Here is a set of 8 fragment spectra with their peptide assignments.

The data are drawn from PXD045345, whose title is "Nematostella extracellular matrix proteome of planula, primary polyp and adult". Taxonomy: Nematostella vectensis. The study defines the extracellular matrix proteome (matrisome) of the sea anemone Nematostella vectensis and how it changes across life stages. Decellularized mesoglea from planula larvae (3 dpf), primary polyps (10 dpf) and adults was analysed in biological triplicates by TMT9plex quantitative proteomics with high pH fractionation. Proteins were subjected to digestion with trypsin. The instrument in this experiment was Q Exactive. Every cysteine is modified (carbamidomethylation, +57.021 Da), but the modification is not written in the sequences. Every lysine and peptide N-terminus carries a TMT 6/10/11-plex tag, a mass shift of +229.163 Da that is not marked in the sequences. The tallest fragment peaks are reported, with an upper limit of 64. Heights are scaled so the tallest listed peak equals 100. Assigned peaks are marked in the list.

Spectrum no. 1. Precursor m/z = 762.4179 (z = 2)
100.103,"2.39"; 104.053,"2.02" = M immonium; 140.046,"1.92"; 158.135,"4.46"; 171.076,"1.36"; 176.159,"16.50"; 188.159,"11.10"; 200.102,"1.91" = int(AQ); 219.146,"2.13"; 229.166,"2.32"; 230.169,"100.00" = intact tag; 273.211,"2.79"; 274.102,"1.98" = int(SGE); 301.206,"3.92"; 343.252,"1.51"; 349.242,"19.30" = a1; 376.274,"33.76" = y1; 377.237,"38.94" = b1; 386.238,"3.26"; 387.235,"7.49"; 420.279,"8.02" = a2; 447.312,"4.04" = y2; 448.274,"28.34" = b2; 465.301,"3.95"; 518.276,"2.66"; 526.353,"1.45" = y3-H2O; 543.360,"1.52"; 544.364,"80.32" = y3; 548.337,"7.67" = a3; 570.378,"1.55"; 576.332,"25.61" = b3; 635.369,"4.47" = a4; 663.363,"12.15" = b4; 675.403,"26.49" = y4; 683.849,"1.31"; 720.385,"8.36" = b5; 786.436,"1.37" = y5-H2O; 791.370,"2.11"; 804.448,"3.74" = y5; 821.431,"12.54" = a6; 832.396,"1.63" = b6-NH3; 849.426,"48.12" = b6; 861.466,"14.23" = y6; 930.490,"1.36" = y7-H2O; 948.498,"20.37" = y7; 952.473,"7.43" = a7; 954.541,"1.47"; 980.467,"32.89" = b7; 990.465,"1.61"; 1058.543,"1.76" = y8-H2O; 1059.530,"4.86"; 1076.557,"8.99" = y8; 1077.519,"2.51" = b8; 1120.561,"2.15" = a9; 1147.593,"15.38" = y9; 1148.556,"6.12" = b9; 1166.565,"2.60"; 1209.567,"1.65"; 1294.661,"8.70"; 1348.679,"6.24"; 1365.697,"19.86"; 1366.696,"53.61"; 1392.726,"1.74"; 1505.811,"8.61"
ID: FAQSGEMPAK
Confidence: 99%
Share of listed intensity explained: 76% | Observed mass: 1522.821 Da

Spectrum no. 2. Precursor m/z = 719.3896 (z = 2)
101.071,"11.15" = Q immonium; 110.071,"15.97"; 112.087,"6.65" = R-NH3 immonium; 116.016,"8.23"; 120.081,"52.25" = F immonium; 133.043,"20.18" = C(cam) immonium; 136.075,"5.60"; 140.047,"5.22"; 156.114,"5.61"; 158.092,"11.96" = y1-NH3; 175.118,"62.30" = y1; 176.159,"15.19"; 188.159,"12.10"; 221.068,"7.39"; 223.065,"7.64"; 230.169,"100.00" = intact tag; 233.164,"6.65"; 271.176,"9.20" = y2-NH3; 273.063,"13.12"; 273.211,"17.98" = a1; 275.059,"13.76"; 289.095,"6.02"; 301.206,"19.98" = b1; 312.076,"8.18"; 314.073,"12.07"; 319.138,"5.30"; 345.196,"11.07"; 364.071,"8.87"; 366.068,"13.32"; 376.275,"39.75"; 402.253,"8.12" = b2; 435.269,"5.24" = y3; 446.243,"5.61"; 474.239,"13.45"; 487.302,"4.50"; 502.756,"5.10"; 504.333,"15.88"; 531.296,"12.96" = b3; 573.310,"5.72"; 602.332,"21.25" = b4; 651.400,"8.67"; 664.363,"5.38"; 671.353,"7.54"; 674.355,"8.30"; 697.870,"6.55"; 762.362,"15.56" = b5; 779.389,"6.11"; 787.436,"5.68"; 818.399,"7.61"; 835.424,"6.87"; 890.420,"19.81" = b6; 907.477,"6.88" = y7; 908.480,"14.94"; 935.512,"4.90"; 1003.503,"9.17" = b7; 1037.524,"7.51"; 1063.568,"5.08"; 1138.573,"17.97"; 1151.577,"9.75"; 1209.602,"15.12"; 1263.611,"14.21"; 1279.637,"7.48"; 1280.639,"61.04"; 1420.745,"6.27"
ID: ATEACQLFLR
Confidence: 99%
Share of listed intensity explained: 45% | Observed mass: 1436.765 Da

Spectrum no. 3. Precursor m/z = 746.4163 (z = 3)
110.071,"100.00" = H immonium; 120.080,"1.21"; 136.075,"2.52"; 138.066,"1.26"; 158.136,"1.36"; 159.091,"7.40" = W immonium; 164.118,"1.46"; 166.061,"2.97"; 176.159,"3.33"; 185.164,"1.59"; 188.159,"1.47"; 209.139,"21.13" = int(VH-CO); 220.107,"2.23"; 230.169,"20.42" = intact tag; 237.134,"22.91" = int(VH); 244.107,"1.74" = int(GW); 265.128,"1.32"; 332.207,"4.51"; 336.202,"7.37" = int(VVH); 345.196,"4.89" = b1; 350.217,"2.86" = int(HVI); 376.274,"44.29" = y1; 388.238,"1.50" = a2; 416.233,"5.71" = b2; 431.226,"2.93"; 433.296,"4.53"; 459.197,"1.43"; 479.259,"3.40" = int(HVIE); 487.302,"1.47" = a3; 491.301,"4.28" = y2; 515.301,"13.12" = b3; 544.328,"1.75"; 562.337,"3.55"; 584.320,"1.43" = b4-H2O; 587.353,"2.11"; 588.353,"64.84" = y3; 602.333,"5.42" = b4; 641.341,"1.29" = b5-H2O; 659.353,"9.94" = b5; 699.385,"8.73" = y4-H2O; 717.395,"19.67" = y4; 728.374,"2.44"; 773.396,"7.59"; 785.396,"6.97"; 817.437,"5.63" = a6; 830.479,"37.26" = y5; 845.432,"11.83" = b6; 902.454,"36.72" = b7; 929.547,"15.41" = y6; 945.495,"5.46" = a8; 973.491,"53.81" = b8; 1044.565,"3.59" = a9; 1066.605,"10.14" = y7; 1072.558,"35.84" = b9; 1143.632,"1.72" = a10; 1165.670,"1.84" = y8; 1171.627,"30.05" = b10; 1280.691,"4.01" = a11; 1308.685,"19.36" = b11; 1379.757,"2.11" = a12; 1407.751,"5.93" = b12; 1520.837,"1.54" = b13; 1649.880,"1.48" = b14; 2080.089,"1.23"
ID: DAVSGWGAVVHVIEPDK
Confidence: 99%
Share of listed intensity explained: 92% | Observed mass: 2236.227 Da

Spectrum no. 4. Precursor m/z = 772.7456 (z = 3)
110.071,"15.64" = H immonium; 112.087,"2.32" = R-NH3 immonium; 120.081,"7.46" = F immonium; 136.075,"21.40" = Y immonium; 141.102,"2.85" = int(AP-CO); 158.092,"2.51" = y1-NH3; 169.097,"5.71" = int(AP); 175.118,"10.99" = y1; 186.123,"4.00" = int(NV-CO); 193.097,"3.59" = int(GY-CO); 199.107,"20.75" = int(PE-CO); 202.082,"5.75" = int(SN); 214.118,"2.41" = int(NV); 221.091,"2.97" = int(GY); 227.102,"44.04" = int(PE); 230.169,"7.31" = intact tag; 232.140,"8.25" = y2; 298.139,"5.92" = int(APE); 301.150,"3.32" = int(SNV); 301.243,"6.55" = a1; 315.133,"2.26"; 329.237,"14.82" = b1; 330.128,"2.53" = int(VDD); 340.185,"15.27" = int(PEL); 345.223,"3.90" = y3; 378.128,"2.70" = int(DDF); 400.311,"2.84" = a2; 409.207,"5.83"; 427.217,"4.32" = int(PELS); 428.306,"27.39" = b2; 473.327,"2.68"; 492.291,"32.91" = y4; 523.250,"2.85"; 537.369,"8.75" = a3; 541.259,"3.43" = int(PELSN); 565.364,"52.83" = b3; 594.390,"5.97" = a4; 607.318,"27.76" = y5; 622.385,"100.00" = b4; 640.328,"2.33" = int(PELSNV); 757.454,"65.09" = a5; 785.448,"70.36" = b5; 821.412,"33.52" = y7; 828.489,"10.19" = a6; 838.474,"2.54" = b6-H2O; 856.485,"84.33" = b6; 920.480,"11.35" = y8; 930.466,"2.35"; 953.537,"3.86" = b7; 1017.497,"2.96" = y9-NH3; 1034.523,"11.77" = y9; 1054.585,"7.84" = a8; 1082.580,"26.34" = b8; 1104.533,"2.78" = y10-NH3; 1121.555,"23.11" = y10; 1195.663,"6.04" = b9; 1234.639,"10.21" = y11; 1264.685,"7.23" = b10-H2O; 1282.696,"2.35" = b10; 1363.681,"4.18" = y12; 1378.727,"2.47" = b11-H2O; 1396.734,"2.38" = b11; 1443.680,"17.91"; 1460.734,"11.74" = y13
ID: VVHGYAPELSNVVDDFIGR
Confidence: 99%
Share of listed intensity explained: 96% | Observed mass: 2315.215 Da

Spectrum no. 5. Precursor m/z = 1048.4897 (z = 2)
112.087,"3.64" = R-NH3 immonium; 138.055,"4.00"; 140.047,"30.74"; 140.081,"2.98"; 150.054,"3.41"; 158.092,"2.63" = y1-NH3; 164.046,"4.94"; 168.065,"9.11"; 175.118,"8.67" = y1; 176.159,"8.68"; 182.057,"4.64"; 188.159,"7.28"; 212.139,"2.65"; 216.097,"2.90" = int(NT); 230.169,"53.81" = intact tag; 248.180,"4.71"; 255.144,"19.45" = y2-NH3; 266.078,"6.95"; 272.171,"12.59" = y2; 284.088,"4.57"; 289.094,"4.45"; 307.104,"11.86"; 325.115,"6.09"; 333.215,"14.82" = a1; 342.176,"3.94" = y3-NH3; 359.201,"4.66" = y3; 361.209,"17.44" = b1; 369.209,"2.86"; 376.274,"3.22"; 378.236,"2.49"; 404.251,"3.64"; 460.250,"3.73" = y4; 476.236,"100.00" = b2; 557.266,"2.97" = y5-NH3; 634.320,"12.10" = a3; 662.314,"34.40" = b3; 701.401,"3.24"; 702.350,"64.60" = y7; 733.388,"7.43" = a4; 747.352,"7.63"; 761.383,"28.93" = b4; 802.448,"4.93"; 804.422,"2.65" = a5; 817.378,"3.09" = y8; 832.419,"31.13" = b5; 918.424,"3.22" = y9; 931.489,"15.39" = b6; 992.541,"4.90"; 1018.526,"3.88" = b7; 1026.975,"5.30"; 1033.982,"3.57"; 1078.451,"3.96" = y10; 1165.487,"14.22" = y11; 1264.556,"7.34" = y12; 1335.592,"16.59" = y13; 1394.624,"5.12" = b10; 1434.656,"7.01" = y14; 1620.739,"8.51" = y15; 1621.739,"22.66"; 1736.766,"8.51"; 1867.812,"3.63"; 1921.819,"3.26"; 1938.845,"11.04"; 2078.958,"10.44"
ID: MDWVAVSCTDGANTSPR
Confidence: 99%
Share of listed intensity explained: 70% | Observed mass: 2094.965 Da

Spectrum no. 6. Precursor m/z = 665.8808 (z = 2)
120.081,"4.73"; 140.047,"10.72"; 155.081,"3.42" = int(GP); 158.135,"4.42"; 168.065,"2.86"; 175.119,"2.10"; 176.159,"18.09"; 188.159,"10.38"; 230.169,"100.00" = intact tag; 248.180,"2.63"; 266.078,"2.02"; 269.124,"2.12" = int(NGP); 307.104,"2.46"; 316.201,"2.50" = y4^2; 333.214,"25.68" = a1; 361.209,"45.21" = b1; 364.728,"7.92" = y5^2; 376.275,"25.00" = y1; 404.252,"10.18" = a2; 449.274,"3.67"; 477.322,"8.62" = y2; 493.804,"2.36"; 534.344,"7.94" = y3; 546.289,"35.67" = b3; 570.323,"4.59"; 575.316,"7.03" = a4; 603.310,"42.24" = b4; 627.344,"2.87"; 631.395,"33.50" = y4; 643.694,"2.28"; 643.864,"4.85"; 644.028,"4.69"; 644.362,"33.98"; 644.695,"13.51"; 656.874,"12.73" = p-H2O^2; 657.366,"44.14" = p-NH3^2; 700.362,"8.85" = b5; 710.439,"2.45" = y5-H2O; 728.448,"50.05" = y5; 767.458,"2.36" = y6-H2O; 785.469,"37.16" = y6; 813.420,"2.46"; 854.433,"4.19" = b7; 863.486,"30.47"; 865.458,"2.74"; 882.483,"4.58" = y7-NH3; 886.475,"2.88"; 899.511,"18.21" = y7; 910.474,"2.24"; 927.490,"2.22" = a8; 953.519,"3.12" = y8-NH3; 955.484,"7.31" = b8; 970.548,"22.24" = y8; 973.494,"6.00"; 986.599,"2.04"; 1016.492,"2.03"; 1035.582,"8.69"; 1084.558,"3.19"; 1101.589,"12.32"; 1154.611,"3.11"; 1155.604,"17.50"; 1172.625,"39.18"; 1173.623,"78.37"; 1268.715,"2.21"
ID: MANGPPGTK
Confidence: 99%
Share of listed intensity explained: 62% | Observed mass: 1329.747 Da

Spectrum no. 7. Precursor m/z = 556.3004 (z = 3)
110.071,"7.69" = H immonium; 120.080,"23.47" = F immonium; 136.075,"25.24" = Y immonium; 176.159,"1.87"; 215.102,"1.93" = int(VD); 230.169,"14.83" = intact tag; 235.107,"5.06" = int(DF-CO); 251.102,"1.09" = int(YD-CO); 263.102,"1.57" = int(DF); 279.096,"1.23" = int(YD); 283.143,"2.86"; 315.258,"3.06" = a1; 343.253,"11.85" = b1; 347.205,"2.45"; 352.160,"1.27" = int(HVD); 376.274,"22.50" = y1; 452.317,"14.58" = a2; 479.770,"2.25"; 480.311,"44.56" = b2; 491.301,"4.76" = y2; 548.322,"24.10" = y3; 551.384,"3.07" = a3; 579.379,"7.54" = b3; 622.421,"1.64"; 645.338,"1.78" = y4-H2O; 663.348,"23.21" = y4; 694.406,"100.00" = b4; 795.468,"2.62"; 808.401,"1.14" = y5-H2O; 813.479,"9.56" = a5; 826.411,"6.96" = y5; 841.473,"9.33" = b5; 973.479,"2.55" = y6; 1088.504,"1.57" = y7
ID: LHVDFYDGDK
Confidence: 99%
Share of listed intensity explained: 96% | Observed mass: 1665.879 Da

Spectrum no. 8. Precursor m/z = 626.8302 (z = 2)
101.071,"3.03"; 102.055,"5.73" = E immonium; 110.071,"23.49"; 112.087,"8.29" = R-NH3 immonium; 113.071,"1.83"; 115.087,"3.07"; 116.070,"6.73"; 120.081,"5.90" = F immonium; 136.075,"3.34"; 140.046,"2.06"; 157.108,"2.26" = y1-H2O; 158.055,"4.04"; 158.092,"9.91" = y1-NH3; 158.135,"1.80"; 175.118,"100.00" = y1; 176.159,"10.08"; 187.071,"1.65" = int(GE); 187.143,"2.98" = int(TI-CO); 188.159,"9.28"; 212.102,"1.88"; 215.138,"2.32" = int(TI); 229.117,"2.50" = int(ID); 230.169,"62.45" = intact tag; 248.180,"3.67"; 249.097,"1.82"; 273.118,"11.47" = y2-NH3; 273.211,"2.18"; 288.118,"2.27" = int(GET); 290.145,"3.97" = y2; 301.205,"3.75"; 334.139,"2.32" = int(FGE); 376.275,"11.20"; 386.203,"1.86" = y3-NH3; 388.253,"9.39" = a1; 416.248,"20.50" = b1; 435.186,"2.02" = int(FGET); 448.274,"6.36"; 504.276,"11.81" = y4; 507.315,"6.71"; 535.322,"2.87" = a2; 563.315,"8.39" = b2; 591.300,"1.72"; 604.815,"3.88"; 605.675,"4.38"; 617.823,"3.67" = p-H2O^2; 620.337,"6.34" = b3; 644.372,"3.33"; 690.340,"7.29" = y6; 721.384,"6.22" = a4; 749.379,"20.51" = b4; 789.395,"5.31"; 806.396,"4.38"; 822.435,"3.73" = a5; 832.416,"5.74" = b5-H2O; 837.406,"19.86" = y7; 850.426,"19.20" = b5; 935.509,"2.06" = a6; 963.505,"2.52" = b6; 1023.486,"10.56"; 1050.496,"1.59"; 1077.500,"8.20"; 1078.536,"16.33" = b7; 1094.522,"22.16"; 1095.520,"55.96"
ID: WFGETIDR
Confidence: 99%
Share of listed intensity explained: 63% | Observed mass: 1251.646 Da